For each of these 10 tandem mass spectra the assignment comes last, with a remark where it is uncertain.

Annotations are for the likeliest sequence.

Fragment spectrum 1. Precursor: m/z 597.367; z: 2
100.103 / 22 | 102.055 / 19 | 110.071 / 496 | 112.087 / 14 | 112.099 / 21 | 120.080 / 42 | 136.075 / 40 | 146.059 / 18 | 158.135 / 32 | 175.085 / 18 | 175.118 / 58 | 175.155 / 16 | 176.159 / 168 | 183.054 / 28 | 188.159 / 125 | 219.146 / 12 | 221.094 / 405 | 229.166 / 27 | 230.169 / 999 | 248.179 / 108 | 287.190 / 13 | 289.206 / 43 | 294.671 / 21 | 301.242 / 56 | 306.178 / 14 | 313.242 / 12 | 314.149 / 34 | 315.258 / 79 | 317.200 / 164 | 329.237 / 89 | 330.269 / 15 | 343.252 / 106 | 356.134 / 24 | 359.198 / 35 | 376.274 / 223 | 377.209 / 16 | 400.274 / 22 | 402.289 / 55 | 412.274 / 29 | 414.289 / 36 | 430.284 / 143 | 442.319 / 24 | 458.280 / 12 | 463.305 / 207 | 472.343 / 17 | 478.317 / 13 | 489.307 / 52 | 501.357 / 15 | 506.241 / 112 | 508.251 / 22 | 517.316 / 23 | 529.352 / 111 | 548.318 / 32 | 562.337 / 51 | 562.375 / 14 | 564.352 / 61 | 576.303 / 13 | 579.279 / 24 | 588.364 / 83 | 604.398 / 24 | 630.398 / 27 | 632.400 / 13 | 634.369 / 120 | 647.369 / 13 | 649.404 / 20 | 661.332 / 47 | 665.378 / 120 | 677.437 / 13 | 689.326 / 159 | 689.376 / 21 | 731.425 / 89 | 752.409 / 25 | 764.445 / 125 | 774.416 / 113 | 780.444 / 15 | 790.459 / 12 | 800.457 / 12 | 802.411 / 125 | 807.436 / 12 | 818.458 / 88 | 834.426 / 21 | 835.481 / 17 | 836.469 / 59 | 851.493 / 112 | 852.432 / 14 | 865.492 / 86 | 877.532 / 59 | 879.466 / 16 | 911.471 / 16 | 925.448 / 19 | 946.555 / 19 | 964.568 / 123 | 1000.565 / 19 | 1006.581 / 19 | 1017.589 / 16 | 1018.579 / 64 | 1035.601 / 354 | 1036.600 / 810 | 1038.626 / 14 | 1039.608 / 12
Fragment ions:
230.17	tag ion
315.26	a1+
343.25	b1+
376.27	y1+
414.29	b2+
463.31	y2+
562.38	y3+
588.36	precursor-H2O++
649.40	y4+
731.43	b5+
780.44	y5+
800.46	b6-H2O+
818.46	b6+
First choice: (tmt)-LAMSVSK(tmt)
Assignment confidence: high, 85%
Not ruled out: none of these (very low, 15%)
Chemical formula: C47[13C]8H98N10[15N]2O14S
Precursor neutral mass: 1192.719 Da

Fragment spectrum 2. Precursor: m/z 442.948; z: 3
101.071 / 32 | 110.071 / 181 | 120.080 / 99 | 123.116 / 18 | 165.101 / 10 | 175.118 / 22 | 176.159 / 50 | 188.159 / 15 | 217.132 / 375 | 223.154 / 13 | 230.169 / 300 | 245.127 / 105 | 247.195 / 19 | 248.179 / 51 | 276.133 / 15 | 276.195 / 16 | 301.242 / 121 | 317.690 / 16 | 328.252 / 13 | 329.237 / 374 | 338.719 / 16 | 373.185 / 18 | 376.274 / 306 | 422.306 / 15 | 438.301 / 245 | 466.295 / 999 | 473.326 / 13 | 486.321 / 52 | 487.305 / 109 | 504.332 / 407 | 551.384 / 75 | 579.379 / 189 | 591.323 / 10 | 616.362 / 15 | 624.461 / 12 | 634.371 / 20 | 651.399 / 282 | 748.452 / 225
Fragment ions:
101.07	Q immonium
110.07	H immonium
120.08	F immonium
217.13	int. PF-CO
230.17	tag ion
245.13	int. PF
276.13	int. FQ
301.24	a1+
317.69	y3-NH3++
329.24	b1+
338.72	b4++
373.19	int. PFQ
376.27	y1+
438.30	a2+
466.30	b2+
486.32	y2-H2O+
487.31	y2-NH3+
504.33	y2+
551.38	a3+
579.38	b3+
634.37	y3-NH3+
651.40	y3+
748.45	y4+
First choice: (tmt)-VHIPFQK(tmt)
Assignment confidence: high, 95%
Not ruled out: none
Chemical formula: C58[13C]8H105N13[15N]2O13
Precursor neutral mass: 1325.822 Da

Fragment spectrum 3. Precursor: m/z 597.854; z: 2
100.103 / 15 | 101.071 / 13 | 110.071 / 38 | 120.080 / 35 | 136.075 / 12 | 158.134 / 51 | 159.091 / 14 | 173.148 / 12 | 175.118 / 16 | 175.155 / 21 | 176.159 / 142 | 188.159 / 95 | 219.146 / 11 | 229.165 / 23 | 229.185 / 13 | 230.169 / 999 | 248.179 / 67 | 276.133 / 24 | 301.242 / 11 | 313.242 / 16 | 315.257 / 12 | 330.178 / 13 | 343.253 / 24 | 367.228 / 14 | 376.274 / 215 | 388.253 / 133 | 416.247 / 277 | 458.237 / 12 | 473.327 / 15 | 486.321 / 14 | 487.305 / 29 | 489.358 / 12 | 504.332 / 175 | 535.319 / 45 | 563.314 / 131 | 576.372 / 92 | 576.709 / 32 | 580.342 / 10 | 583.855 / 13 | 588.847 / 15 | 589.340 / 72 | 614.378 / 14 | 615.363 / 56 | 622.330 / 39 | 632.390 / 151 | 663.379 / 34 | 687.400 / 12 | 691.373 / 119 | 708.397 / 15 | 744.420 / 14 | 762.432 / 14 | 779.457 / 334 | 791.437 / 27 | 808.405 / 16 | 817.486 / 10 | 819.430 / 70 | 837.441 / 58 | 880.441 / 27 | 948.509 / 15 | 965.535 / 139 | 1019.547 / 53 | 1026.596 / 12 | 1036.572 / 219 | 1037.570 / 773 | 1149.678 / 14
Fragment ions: no assignments
First choice: unassigned
Precursor neutral mass: 1193.693 Da

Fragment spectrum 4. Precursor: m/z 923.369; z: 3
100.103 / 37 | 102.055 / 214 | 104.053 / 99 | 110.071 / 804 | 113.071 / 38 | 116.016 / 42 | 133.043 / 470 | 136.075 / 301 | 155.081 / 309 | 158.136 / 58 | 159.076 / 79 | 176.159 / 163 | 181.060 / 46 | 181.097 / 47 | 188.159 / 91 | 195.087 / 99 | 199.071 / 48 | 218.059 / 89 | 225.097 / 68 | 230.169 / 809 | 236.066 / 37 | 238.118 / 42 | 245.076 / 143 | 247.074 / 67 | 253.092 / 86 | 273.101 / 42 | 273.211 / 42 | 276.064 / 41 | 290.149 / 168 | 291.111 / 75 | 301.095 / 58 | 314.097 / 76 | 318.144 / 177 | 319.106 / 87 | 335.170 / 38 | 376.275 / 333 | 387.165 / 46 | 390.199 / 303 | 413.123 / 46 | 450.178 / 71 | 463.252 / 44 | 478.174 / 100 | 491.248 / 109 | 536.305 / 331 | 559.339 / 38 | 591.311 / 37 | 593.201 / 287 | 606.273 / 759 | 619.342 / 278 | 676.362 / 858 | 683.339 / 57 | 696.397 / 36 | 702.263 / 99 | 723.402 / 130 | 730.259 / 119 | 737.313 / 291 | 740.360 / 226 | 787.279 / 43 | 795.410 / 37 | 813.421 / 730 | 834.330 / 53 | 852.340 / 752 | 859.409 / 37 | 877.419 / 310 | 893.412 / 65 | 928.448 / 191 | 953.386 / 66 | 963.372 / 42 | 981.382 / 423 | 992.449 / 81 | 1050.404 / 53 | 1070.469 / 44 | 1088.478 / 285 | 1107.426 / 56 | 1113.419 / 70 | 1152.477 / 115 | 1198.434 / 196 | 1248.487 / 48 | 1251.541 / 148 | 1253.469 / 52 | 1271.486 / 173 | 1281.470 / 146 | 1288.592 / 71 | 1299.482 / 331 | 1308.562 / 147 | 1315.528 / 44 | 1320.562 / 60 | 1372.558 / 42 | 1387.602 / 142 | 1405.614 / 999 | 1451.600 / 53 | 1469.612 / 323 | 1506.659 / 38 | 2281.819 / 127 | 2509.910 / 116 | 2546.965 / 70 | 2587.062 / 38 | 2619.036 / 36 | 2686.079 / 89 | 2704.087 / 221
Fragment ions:
102.06	E immonium
104.05	M immonium
110.07	H immonium
133.04	C(cam) immonium
136.08	Y immonium
230.17	tag ion
301.10	int. C(cam)GT-H2O
318.14	int. PGY
319.11	int. C(cam)GT
376.28	y1+
390.20	b1+
413.12	int. C(cam)DH
463.25	a2+
478.17	int. PGYC(cam)
491.25	b2+
536.31	y2+
593.20	int. PGYC(cam)D
606.27	b3+
619.34	y3-CH4SO+
676.36	y4-CH4SO+
683.34	y3+
730.26	int. PGYC(cam)DH
737.31	b4+
740.36	y4+
813.42	y5-CH4SO+
834.33	b5-H2O+
852.34	b5+
877.42	y5+
928.45	y6-CH4SO+
953.39	a6+
963.37	b6-H2O+
981.38	b6+
992.45	y6+
1088.48	y7-CH4SO+
1152.48	y7+
1198.43	b8+
1251.54	y8-CH4SO+
1271.49	a9+
1281.47	b9-H2O+
1299.48	b9+
1308.56	y9-CH4SO+
1315.53	y8+
1372.56	y9+
1405.61	y10-CH4SO+
1451.60	y10-H2O+
1469.61	y10+
1506.66	y11-CH4SO+
First choice: (tmt)-C(cam)TDMDEC(cam)GTPGYC(cam)DHGM(ox)C(cam)K(tmt)
Assignment confidence: very high, 99%
Not ruled out: none
Chemical formula: C103[13C]8H172N28[15N]2O40S6
Precursor neutral mass: 2767.085 Da

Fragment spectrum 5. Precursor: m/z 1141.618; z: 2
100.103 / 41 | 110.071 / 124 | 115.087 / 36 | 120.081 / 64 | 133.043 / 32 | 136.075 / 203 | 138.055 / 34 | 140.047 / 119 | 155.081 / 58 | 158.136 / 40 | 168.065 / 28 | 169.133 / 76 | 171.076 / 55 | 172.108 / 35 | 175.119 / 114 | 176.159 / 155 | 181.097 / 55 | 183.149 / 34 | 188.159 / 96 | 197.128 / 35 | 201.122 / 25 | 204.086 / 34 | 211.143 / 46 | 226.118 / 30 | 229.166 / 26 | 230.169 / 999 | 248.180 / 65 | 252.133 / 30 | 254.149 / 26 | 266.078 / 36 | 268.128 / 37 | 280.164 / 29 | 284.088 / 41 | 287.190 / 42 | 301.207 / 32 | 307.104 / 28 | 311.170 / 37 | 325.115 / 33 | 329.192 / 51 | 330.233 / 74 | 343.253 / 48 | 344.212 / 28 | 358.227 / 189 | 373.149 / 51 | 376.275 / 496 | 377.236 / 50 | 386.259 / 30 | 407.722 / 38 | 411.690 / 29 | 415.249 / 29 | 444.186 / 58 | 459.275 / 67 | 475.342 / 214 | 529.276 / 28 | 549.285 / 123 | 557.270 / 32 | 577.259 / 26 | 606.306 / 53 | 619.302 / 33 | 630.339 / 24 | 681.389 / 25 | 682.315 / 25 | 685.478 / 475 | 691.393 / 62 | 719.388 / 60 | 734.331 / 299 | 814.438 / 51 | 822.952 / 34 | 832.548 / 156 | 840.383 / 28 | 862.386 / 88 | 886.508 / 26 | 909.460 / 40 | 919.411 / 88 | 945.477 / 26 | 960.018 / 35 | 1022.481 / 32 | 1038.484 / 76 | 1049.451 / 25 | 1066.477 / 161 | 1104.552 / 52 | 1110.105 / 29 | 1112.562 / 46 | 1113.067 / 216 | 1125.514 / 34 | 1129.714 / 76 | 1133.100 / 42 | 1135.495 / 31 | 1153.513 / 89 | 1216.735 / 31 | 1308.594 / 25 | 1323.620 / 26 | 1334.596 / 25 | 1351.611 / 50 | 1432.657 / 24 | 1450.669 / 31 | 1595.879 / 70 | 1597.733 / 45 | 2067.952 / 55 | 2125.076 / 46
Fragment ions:
120.08	F immonium
133.04	C(cam) immonium
230.17	tag ion
330.23	a1+
358.23	b1+
376.28	y1+
459.28	b2+
475.34	y2+
619.30	b3+
685.48	y4+
734.33	b4+
832.55	y5+
862.39	b5+
919.41	b6+
1038.48	a7+
1049.45	b7-NH3+
1066.48	b7+
1125.51	a8+
1129.71	y8+
1133.10	precursor-NH3++
1135.50	b8-H2O+
1153.51	b8+
1216.74	y9+
1323.62	a10+
1351.61	b10+
1432.66	b11-H2O+
1450.67	b11+
1597.73	b12+
First choice: (tmt)-QTC(cam)DQGFSPTVFPIVK(tmt)
Assignment confidence: very high, 99%
Not ruled out: none
Chemical formula: C98[13C]8H166N22[15N]2O29S
Precursor neutral mass: 2281.221 Da

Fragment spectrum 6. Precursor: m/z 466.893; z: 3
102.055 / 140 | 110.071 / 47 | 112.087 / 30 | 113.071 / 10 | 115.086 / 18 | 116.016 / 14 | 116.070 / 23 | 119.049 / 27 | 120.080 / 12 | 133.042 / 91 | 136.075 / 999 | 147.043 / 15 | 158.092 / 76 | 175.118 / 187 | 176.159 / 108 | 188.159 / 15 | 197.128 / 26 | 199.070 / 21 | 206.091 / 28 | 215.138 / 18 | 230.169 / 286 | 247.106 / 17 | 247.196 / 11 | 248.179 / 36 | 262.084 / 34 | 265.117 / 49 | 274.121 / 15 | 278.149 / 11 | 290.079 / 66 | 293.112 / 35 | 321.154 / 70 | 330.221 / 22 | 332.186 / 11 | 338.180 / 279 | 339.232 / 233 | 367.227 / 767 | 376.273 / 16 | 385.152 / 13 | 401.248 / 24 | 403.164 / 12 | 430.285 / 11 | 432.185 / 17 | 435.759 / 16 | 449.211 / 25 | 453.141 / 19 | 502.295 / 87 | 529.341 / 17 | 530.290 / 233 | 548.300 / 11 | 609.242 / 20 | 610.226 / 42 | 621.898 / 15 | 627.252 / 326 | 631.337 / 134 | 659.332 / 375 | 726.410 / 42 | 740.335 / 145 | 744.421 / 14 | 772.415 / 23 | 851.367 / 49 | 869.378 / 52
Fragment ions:
102.06	E immonium
110.07	H immonium
112.09	R-NH3 immonium
133.04	C(cam) immonium
136.08	Y immonium
158.09	y1-NH3+
175.12	y1+
230.17	tag ion
262.08	int. C(cam)E-CO
265.12	int. YE-CO
274.12	int. IC(cam)
290.08	int. C(cam)E
293.11	int. YE
321.15	y2-NH3+
338.18	y2+
339.23	a1+
367.23	b1+
385.15	int. EIC(cam)-H2O
403.16	int. EIC(cam)
449.21	y3-H2O+
453.14	int. C(cam)EY
502.30	a2+
530.29	b2+
609.24	y4-H2O+
610.23	y4-NH3+
627.25	y4+
631.34	a3+
659.33	b3+
740.34	y5+
744.42	a4+
772.42	b4+
851.37	y6-H2O+
869.38	y6+
First choice: (tmt)-HYEIC(cam)EYR
Assignment confidence: high, 95%
Not ruled out: none
Chemical formula: C59[13C]4H92N15[15N]O18S
Precursor neutral mass: 1397.657 Da

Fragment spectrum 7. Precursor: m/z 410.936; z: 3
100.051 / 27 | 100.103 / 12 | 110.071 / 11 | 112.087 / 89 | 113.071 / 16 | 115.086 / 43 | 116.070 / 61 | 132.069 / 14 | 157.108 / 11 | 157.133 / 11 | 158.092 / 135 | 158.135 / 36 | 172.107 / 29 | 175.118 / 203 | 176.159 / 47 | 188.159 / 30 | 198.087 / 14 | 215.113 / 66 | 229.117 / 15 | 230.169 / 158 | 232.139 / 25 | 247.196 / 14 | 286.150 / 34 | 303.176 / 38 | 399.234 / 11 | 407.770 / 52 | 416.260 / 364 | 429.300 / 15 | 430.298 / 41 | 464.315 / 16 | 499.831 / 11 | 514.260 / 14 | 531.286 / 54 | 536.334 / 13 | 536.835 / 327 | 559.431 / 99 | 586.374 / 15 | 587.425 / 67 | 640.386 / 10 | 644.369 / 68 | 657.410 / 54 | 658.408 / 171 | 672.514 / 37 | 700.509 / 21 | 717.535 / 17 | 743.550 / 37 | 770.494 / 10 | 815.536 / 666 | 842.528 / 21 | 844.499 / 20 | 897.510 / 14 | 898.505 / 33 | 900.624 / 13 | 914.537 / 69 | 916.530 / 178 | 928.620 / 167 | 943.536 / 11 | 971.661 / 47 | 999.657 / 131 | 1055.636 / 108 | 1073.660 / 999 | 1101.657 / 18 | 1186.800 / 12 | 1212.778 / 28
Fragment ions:
112.09	R-NH3 immonium
157.11	y1-H2O+
158.09	y1-NH3+
175.12	y1+
230.17	tag ion
399.23	y4-NH3+
416.26	y4+
514.26	y5-NH3+
531.29	y5+
559.43	a1+
587.43	b1+
644.37	y6+
672.51	a2+
700.51	b2+
815.54	b3+
First choice: (tmt)-K(tmt)LDAVAR
Assignment confidence: low, 60%
Not ruled out: none of these (low, 40%)
Precursor neutral mass: 1229.786 Da

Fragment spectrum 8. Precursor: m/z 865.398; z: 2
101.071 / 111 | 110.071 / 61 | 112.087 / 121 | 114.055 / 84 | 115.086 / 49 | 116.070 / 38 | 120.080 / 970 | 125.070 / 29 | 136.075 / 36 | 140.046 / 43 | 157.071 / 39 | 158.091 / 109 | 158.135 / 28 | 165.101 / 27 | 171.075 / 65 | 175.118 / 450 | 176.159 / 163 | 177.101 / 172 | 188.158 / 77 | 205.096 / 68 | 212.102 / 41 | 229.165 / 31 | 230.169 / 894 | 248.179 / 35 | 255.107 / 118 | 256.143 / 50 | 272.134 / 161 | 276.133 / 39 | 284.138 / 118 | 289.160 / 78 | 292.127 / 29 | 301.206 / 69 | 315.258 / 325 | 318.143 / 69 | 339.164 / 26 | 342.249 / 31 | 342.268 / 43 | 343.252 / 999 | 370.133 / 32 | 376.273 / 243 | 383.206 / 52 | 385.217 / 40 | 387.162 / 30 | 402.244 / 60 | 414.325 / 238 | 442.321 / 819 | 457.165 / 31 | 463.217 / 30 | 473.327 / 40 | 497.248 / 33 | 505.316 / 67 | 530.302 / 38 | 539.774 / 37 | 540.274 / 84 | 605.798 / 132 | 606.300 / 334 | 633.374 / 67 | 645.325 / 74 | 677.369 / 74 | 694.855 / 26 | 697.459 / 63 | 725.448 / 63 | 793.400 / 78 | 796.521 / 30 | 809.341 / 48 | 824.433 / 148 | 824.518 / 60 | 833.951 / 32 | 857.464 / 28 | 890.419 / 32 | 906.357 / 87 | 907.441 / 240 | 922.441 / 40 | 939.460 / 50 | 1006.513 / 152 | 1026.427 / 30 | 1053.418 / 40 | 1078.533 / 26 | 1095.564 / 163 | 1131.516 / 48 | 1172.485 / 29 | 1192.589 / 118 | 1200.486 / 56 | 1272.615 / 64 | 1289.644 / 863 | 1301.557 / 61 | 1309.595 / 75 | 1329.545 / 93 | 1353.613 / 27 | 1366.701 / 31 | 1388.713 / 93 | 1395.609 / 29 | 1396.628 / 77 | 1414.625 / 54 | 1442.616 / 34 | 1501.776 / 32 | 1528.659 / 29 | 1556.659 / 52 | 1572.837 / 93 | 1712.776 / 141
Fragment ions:
101.07	Q immonium
112.09	R-NH3 immonium
114.06	b1+
120.08	F immonium
158.09	y1-NH3+
171.08	b2+
175.12	y1+
272.13	y2-NH3+
289.16	y2+
292.13	int. GFS
318.14	b3+
385.22	y3-NH3+
387.16	b4-H2O+
402.24	y3+
530.30	y4+
539.77	y8-NH3++
605.80	y9++
677.37	y5+
824.43	y6+
906.36	b8+
922.44	y7-NH3+
939.46	y7+
1053.42	b9+
1078.53	y8-NH3+
1095.56	y8+
1192.59	y9-H2O+
1200.49	b10+
1395.61	y11-NH3+
First choice: (ac)-AGFSDDRDFFQLNR
Assignment confidence: very high, 99%
Not ruled out: none
Chemical formula: C76H108N22O25
Precursor neutral mass: 1728.781 Da

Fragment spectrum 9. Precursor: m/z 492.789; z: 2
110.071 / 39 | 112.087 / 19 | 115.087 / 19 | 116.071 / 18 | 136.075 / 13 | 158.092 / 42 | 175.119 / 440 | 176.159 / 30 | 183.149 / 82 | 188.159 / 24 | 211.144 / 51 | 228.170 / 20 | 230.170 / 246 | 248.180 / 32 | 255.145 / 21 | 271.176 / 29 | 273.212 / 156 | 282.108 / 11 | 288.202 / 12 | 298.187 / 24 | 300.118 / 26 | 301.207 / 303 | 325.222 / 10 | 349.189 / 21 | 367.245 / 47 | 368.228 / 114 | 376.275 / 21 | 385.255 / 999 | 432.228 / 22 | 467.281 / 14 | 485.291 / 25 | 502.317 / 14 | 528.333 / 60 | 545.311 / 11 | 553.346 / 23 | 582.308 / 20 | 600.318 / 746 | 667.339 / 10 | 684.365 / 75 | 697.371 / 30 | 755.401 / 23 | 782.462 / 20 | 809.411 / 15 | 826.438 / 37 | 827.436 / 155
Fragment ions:
112.09	R-NH3 immonium
158.09	y1-NH3+
175.12	y1+
183.15	int. PI-CO
211.14	int. PI
230.17	tag ion
271.18	y2-NH3+
273.21	a1+
282.11	int. PSD-H2O
288.20	y2+
300.12	int. PSD
301.21	b1+
367.25	y3-H2O+
368.23	y3-NH3+
385.26	y3+
467.28	b3-H2O+
485.29	b3+
582.31	b4-H2O+
600.32	b4+
667.34	y6-NH3+
684.37	y6+
697.37	b5+
First choice: (tmt)-APSDPIR
Assignment confidence: high, 90%
Not ruled out: none
Chemical formula: C40[13C]4H74N11[15N]O13
Precursor neutral mass: 983.563 Da

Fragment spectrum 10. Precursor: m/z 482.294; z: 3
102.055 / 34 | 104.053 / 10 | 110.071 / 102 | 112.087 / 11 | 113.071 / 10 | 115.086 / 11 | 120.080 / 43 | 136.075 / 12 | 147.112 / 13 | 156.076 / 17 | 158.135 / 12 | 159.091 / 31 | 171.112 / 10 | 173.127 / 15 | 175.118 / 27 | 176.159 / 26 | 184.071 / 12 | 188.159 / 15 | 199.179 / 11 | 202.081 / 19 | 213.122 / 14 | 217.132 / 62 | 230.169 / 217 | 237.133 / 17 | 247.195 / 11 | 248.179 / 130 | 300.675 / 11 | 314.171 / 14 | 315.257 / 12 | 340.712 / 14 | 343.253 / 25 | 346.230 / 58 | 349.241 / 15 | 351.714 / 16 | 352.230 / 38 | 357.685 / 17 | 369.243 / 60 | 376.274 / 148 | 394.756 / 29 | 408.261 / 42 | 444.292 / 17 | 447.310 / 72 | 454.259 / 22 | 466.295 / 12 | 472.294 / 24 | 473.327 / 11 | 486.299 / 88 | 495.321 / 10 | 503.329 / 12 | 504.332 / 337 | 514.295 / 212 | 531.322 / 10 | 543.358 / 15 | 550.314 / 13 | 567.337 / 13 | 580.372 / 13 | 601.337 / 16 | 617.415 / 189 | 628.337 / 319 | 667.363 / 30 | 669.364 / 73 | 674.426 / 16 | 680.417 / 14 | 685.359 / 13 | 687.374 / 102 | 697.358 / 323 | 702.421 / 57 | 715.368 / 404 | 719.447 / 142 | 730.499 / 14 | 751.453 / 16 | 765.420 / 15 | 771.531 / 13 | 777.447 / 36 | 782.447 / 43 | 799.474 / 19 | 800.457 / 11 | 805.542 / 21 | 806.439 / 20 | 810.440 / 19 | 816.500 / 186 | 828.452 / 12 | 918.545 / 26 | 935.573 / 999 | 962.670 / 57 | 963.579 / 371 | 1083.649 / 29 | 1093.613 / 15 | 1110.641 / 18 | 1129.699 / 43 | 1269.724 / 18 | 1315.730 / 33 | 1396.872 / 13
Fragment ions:
110.07	H immonium
120.08	F immonium
230.17	tag ion
349.24	a1+
376.27	y1+
447.31	y2+
486.30	a2+
504.33	y3+
514.30	b2+
617.42	y4+
628.34	b3+
687.37	a4+
697.36	b4-H2O+
715.37	b4+
730.50	y5+
800.46	a5+
810.44	b5-H2O+
828.45	b5+
First choice: (tmt)-FHNSIIGAK(tmt)
Assignment confidence: very high, 98%
Not ruled out: none
Chemical formula: C61[13C]8H111N15[15N]2O16
Precursor neutral mass: 1443.860 Da

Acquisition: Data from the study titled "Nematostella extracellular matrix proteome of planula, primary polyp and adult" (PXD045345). Taxonomy: Nematostella vectensis. The sample was digested using trypsin. Measured on Q Exactive.